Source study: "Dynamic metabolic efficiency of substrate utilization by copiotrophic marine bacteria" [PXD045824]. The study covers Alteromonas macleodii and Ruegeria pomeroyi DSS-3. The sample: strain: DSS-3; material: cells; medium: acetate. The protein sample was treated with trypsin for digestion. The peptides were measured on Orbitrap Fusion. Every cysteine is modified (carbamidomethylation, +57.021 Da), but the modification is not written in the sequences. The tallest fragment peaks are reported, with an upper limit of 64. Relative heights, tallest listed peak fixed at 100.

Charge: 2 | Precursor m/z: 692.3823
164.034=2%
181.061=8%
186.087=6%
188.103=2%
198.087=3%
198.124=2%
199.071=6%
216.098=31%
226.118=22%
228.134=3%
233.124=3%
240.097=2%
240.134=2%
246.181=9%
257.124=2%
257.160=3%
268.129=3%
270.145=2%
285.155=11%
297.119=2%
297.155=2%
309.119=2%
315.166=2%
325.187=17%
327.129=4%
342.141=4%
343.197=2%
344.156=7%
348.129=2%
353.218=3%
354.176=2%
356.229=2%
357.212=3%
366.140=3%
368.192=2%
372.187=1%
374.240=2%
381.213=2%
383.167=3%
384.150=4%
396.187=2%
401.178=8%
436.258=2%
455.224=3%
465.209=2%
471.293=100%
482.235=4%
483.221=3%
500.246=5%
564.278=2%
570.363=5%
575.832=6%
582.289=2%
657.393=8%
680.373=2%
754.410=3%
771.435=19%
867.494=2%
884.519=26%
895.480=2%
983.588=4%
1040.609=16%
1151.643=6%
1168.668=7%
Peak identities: [(246.181, "y2"), (374.240, "y3"), (471.293, "y4"), (570.363, "y5"), (657.393, "y6"), (771.435, "y7"), (884.519, "y8"), (983.588, "y9"), (1040.609, "y10"), (1168.668, "y11"), (216.098, "b2"), (344.156, "b3"), (401.178, "b4"), (500.246, "b5"), (356.229, "y3-H2O"), (357.212, "y3-NH3"), (754.410, "y7-NH3"), (867.494, "y8-NH3"), (1151.643, "y11-NH3"), (575.832, "y11-H2O++"), (198.087, "b2-H2O"), (199.071, "b2-NH3"), (327.129, "b3-NH3"), (383.167, "b4-H2O"), (384.150, "b4-NH3"), (482.235, "b5-H2O"), (483.221, "b5-NH3"), (188.103, "a2"), (186.087, "internal QG"), (198.124, "internal PQ-CO"), (226.118, "internal PQ"), (228.134, "internal IN"), (257.124, "internal QQ"), (285.155, "internal QGV"), (297.155, "internal INS-H2O"), (315.166, "internal INS"), (325.187, "internal VPQ")]
Peptide call: SQQGVINSVPQVK
Assignment confidence: 99%
Modifications: none | Intensity explained: 85% | Backbone bonds with an ion: 10 of 12 | Protein: Leucine-binding protein domain-containing protein (SPO0398, Q5LWE4) | Protein's organism: Ruegeria pomeroyi | Precursor neutral mass: 1382.750 Da | Order not shown by the fragments: S1-Q2, V12-K13